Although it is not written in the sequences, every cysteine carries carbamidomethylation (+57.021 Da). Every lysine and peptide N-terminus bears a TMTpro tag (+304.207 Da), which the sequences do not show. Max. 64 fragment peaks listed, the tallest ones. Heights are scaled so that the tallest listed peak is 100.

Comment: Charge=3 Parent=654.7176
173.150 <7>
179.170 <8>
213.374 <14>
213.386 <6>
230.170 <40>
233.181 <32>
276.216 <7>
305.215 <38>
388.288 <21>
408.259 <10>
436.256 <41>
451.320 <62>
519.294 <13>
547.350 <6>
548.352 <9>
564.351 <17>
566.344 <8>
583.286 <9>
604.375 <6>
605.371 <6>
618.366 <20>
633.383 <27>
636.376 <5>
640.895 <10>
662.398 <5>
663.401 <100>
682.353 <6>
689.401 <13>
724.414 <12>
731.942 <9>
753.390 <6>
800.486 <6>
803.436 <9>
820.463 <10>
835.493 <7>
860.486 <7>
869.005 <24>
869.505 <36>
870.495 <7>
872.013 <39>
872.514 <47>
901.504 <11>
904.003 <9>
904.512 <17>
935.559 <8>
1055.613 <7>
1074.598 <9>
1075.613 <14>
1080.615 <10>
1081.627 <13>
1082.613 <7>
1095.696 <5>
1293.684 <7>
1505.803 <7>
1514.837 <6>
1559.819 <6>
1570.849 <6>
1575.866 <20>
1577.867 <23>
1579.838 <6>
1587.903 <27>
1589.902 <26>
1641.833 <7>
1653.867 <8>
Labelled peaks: 451.320: y1 +K | 566.344: y2 +D | 663.401: y3 +P | 1095.696: y4 +K | 548.352: y4^2+ | 605.371: y5^2+ +N | 640.895: y6^2+ +A | 436.256: b1 +M | 583.286: b2 +M(ox) | 682.353: b3 +V | 753.390: b4 +A | 803.436: b5-CH4SO | 408.259: a1 | 633.383: precursor-CH4SO^3+ | 305.215: whole tag
Call: MM(ox)VANKPDK
Confidence: 98%
Formula: C67[13C]21H151N15[15N]6O23S2 | Bonds covered: 8 of 8 | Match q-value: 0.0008 | Precursor neutral mass: 1961.131 Da

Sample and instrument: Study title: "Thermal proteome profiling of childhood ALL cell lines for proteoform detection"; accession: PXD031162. The analysed material came from Homo sapiens. Recorded for this sample: material: cells; health: childhood B cell precursor acute lymphoblastic leukemia; extract: soluble protein after heat treatment; fraction: 55. The proteins had been digested by trypsin. Note that the data were acquired on Q Exactive HF with HCD fragmentation.